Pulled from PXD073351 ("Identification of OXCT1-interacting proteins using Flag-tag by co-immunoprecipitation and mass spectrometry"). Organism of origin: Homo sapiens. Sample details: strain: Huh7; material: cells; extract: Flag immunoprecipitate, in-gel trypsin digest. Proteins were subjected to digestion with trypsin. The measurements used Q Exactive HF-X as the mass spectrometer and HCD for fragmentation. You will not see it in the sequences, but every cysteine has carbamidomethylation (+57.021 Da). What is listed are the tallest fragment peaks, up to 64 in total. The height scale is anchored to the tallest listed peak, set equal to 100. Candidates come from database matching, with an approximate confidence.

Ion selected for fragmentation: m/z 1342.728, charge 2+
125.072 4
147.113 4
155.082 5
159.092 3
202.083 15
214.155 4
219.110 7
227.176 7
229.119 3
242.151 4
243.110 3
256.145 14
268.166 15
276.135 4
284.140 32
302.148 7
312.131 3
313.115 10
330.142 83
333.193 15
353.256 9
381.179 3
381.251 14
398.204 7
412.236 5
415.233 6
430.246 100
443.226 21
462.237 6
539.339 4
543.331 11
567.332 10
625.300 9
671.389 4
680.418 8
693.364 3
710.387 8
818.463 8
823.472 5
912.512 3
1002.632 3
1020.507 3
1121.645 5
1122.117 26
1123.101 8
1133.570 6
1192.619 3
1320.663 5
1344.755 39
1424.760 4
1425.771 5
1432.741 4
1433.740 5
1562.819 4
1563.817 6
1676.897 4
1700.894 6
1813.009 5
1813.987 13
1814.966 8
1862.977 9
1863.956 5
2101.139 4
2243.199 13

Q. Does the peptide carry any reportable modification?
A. Modifications to report: none.

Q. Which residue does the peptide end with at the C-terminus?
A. K = lysine.

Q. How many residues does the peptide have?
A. Residues: 22.

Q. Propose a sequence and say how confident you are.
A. SNQIPGLIWINKEEMIFQIPWK
Match probability: 99%

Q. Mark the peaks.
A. 430.25 -> y3, 330.14 -> b3, 284.14 -> internal PW, 443.23 -> b4, 202.08 -> b2, 333.19 -> y2, 268.17 -> internal IPG, 256.15 -> internal PW-CO, 381.25 -> internal IPGL, 543.33 -> y4, 313.12 -> b3-NH3, 567.33 -> internal PGLIW, 818.46 -> y6, 710.39 -> b7, 680.42 -> internal PGLIWI, 227.18 -> internal LI, 302.15 -> a3, 415.23 -> a4, 1563.82 -> y12 iso1, 412.24 -> y3-H2O, 155.08 -> internal PG, 823.47 -> b8, 1320.66 -> y10, 214.16 -> internal QI-CO, 147.11 -> y1, 242.15 -> internal QI, 671.39 -> y5, 1562.82 -> y12, 276.14 -> internal FQ, 243.11 -> internal NQ, 159.09 -> immonium W, 312.13 -> b3-H2O, 693.36 -> b7-NH3